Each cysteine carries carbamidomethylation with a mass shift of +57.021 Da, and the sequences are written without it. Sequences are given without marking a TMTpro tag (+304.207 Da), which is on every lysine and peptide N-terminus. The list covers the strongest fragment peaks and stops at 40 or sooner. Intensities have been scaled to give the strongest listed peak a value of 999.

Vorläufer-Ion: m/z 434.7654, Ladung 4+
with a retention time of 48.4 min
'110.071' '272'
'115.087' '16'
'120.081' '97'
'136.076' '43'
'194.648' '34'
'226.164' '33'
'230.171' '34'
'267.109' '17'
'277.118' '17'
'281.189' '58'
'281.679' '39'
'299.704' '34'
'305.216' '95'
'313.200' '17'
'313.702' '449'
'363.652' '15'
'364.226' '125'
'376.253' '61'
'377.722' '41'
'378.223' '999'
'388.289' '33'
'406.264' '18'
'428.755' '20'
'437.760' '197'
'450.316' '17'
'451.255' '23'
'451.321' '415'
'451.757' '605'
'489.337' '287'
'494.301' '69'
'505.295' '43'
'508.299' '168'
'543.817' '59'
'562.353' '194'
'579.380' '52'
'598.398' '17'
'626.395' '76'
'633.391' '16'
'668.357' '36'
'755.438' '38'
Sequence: AIHEFLAAQK [0.99]
PTMs: only the fixed ones | Share of listed intensity explained: 82% | Bond coverage: 9 of 9 | Protein match: Biorientation of chromosomes in cell division protein 1 (BOD1, Q96IK1) | Location: 152-161
Annotated peaks:
110.071 → imm. H
120.081 → imm. F
226.164 → y1^2
267.109 → HE internal
277.118 → EF internal
281.679 → y2-NH3^2
305.216 → cleaved tag
313.702 → b3^2
376.253 → b1
378.223 → b4^2
451.321 → y1
451.757 → b5^2
489.337 → b2
508.299 → b6^2
543.817 → b7^2
562.353 → y2-NH3
579.380 → y2
598.398 → a3
626.395 → b3
633.391 → y3-NH3
755.438 → b4

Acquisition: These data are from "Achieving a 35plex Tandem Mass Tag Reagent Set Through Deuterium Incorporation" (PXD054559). Organism: Homo sapiens. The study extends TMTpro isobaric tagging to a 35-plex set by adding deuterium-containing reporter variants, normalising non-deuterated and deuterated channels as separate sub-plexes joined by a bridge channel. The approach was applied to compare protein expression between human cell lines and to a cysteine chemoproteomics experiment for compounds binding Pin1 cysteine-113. Experimental condition: material: cells. Digestion of the proteins employed trypsin. The fragmentation method was HCD.